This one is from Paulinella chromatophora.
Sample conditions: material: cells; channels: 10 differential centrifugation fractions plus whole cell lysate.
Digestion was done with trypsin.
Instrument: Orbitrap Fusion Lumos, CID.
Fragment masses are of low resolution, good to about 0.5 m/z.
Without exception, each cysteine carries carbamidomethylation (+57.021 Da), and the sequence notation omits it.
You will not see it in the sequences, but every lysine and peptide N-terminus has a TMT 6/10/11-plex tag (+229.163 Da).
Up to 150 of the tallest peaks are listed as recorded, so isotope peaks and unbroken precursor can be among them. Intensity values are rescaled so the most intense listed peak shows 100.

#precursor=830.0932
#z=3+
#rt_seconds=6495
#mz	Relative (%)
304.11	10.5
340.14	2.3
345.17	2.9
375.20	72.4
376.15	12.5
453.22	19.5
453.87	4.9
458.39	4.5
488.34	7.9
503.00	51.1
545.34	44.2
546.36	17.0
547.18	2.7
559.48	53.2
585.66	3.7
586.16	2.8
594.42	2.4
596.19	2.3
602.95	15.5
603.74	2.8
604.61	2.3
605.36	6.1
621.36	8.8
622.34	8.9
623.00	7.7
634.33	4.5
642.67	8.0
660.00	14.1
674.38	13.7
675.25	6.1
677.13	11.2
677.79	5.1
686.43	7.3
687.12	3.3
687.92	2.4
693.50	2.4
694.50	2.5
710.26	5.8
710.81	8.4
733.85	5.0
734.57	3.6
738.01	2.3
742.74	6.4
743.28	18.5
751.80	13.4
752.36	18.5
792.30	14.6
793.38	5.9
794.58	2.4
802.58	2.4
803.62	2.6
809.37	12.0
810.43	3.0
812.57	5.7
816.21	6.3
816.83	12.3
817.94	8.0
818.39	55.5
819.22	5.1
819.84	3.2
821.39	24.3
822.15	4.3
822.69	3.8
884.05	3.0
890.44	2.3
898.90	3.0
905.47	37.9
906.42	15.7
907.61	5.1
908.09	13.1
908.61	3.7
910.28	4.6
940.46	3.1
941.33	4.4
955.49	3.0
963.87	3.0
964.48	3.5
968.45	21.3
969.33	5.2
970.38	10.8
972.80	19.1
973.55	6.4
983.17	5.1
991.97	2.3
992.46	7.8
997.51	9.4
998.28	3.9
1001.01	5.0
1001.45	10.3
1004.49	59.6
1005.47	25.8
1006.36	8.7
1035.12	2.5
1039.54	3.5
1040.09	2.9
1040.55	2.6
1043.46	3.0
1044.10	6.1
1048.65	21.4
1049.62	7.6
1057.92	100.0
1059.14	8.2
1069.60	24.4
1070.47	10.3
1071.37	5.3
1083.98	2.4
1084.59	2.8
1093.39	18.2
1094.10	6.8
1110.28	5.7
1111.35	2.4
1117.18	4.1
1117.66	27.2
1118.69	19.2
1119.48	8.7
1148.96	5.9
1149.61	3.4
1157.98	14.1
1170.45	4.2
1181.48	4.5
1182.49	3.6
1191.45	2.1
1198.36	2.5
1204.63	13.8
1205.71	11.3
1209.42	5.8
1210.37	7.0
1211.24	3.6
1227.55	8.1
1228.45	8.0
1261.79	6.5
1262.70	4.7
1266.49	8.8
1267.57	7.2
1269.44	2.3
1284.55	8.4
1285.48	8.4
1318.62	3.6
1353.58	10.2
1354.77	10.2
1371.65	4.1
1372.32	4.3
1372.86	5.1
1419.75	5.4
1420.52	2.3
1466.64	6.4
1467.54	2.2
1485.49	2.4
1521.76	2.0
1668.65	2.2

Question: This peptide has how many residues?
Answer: 21 residues in total.

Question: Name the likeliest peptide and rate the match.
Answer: DLYGNIVLSGGTTM(ox)FEGIAER, firm, 99%

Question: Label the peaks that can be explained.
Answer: 304.11 = y(2) | 375.20 = y(3) | 488.34 = y(4) | 545.34 = y(5) | 674.38 = y(6) | 821.39 = y(7) | 968.45 = y(8) | 1069.60 = y(9) | 1170.45 = y(10) | 1227.55 = y(11) | 1284.55 = y(12) | 1371.65 = y(13) | 686.43 = y(13)++ | 743.28 = y(14)++ | 345.17 = b(1) | 458.39 = b(2) | 621.36 = b(3) | 905.47 = b(6) | 453.22 = b(6)++ | 1004.49 = b(7) | 503.00 = b(7)++ | 1117.66 = b(8) | 559.48 = b(8)++ | 1204.63 = b(9) | 602.95 = b(9)++ | 1261.79 = b(10) | 660.00 = b(11)++ | 1419.75 = b(12) | 710.81 = b(12)++ | 908.09 = b(15)++ | 972.80 = b(16)++ | 1001.45 = b(17)++ | 1057.92 = b(18)++ | 1093.39 = b(19)++ | 1157.98 = b(20)++ | 1353.58 = y(13)-H2O | 622.34 = b(10)-H2O++ | 1048.65 = b(18)-H2O++ | 792.30 = y(15)++ or b(5) | 376.15 = y(3) isotope | 546.36 = y(5) isotope | 675.25 = y(6) isotope | 906.42 = b(6) isotope | 969.33 = y(8) isotope | 1005.47 = b(7) isotope | 1070.47 = y(9) isotope | 1118.69 = b(8) isotope | 1205.71 = b(9) isotope | 1262.70 = b(10) isotope | 1285.48 = y(12) isotope | 1354.77 = y(13)-H2O isotope

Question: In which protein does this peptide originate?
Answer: Actin (C5HIF7), residues 215 to 235.

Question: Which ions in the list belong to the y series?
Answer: y2, y3, y4, y5, y6, y7, y8, y9, y10, y11, y12, y13 and y14.